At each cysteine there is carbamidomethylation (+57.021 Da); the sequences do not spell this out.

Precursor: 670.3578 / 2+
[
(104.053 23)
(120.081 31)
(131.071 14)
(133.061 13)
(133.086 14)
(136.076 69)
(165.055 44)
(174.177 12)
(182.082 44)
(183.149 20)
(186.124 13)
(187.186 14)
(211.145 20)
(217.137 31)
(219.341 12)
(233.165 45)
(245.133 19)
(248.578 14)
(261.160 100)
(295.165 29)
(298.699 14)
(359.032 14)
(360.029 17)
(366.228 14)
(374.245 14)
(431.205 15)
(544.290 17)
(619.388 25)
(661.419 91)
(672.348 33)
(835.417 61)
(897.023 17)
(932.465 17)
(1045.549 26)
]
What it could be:
1) IPWFQYPIIY, very strong
Chemical formula: C71H94N12O14
Calculated monoisotopic mass: 1338.7012 Da
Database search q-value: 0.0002
Protein match: Prohibitin-2 (PHB2, Q99623)
Protein's organism: Homo sapiens
Specificity: one end was not made by the enzyme
Stretches of unproven order: I1-P2, W3-F4
Fragment assignments: 120.081 -> imm. F; 136.076 -> imm. Y; 182.082 -> y1; 183.149 -> a2; 211.145 -> b2; 295.165 -> y2; 431.205 -> int(PWF); 544.290 -> b4; 672.348 -> b5; 835.417 -> b6; 932.465 -> b7; 1045.549 -> b8

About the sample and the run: The sample derives from Homo sapiens. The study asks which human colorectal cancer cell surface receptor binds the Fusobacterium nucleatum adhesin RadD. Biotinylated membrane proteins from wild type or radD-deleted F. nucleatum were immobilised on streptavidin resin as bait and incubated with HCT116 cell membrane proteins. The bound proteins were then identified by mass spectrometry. The sample: strain: HCT116 (prey membrane proteins); material: streptavidin pull-down eluate; genotype: radD deletion F. nucleatum bait; treatment: bait: biotinylated F. nucleatum membrane proteins. The enzyme used for digestion was trypsin. The instrument in this experiment was Q Exactive HF; ions were fragmented by HCD.